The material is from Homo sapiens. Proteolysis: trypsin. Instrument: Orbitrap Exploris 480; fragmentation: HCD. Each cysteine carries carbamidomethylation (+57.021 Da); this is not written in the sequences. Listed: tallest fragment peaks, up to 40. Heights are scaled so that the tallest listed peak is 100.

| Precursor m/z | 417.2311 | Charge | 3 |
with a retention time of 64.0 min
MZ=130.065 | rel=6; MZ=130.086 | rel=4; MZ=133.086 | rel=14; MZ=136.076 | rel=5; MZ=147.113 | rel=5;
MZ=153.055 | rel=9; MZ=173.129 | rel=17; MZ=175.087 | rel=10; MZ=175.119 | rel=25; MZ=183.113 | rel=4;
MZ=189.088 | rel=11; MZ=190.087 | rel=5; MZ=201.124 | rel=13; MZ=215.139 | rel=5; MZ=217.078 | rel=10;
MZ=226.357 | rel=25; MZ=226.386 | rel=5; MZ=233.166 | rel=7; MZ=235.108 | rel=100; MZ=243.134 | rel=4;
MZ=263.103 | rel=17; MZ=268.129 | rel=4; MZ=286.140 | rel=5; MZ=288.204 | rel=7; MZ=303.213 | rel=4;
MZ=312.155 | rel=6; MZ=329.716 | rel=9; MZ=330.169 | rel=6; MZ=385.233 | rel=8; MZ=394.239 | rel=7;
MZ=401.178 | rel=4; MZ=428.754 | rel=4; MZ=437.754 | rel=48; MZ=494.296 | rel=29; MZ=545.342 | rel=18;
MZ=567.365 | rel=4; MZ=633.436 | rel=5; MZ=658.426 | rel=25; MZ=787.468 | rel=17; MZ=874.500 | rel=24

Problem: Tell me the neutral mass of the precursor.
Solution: 1248.671 Da, obtained as 3 × (m/z − 1.00728).

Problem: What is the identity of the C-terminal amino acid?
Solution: R (arginine).

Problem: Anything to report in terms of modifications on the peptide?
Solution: No modifications to list.

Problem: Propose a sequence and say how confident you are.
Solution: DFLSELELKR (prob. 0.99)

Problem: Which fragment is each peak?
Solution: 175.12 (y1), 303.21 (y2), 545.34 (y4), 658.43 (y5), 329.72 (y5++), 787.47 (y6), 394.24 (y6++), 874.50 (y7), 437.75 (y7++), 494.30 (y8++), 263.10 (b2), 385.23 (y6-H2O++), 235.11 (a2), 173.13 (int LS-CO), 183.11 (int LS-H2O), 201.12 (int LS), 215.14 (int EL-CO), 243.13 (int EL)

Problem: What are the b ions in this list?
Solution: b2.

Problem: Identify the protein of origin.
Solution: Protein FAM83G (FAM83G, A6ND36), residues 57 to 66.

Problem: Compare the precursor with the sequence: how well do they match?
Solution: m/z calculated: 417.2311. Resulting error: +0.1 ppm.